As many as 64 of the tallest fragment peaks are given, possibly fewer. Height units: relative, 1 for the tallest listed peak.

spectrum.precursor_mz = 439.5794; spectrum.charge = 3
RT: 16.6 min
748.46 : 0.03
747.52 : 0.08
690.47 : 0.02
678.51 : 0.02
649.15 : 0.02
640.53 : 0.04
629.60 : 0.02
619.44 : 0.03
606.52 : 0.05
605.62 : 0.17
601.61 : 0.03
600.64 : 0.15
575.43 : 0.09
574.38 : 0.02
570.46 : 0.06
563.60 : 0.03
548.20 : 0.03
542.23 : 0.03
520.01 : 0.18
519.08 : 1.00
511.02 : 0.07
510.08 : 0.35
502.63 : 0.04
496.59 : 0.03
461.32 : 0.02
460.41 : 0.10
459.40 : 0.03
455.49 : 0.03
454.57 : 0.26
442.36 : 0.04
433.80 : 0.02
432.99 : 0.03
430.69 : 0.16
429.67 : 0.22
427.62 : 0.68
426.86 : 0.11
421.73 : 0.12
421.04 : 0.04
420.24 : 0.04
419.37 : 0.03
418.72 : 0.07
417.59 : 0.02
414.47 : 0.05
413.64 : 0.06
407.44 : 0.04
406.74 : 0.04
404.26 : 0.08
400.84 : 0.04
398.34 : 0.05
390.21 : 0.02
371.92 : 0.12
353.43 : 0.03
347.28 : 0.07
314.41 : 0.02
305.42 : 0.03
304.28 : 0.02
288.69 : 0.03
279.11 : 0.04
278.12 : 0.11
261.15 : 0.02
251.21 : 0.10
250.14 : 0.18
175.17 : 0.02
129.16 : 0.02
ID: RATLKGDDLTAR (90%)
Molecular formula: C54H97N19O19 | Explained intensity: 15% | Backbone bonds with an ion: 6 of 11 | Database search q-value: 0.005 | Measured neutral mass: 1315.716 Da | Order not fixed by the main ion series: R1-K5, T10-A11
Marked peaks:
| m/z | ion |
|---|---|
| 129.16 | a1+ |
| 175.17 | y1+ |
| 314.41 | b6++ |
| 347.28 | y3+ |
| 371.92 | b7++ |
| 429.67 | b8++ or y8-H2O++ |
| 460.41 | y4+ |
| 461.32 | y4+ iso1 |
| 570.46 | b5+ |
| 575.43 | y5+ |
| 690.47 | y6+ |
| 747.52 | y7+ |
| 748.46 | y7+ iso1 |

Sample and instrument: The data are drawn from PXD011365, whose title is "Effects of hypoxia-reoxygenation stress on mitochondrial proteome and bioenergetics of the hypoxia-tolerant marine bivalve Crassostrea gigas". This sample is of Magallana gigas origin. Sample conditions: material: gill mitochondria. Proteolytic enzyme: trypsin. Precursor fragmentation: CID. Low-resolution MS/MS; allow 0.5 m/z on fragment masses.